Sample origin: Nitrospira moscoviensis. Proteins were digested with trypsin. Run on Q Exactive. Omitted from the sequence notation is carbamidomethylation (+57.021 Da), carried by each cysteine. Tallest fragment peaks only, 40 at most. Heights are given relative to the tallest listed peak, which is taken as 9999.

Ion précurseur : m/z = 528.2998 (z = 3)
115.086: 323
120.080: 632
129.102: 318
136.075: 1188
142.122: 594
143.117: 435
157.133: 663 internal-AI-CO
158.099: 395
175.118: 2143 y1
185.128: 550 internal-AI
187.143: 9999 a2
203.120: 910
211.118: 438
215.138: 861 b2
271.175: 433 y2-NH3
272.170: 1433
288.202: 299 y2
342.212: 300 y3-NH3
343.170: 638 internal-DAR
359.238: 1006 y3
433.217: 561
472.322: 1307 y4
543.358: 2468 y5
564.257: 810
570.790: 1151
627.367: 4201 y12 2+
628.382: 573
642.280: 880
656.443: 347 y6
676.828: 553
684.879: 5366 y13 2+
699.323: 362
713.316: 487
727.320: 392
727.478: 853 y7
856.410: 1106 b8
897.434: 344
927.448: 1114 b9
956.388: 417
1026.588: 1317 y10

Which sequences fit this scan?
TIDARPSDAIALALR [high]

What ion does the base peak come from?
m/z: 187.143 | Ion: a2 | Description: the first 2 residues (TI), charge 1+, minus CO